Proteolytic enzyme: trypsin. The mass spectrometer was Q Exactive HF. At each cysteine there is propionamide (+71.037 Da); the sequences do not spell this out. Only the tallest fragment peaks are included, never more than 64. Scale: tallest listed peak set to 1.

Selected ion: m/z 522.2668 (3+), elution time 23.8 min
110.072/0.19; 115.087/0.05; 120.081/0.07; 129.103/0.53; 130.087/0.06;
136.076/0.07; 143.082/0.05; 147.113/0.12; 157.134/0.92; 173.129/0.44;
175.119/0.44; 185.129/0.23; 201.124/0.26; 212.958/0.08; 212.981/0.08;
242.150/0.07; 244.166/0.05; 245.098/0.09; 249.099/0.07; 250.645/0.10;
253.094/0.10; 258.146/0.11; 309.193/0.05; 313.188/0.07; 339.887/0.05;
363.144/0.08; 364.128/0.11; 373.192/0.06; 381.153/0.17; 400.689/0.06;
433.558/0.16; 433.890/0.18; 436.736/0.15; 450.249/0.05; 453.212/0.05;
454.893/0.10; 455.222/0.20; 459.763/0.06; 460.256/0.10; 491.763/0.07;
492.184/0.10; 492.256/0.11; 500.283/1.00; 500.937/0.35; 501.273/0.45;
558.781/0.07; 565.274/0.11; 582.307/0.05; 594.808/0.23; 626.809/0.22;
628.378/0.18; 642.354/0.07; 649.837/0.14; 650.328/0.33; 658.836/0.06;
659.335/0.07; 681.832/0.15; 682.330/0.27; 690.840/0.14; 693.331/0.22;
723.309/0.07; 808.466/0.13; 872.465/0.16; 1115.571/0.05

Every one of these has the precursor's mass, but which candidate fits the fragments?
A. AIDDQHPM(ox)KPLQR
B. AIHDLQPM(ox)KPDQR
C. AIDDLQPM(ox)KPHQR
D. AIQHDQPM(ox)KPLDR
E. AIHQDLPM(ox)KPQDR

(D)
Count the b and y ions that match: 3 for A, 3 for B, 3 for C, 13 for D and 6 for E.

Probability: 98%
Ions assigned: y4 at 500.283; a2 at 157.134; precursor-CH4SO+++ isotope at 501.273; y1 at 175.119; precursor-CH4SO+++ at 500.937; y11-NH3++ at 682.330; y10-CH4SO++ at 594.808; b2 at 185.129; b6 at 693.331; y10++ at 626.809; imm H at 110.072; y5 at 628.378; internal-QHD at 381.153; y7 at 872.465; y7++ at 436.736; y11-H2O++ at 681.832; y11++ at 690.840; y7-CH4SO at 808.466; y8-NH3++ at 492.256; b5 at 565.274; y4++ at 250.645; internal-HD at 253.094; internal-PM(ox) at 245.098; b3 at 313.188; y8-H2O++ at 491.763; y11-CH4SO++ isotope at 659.335; internal-IQ at 242.150; internal-PM(ox)K at 373.192; y11-CH4SO++ at 658.836; b4 at 450.249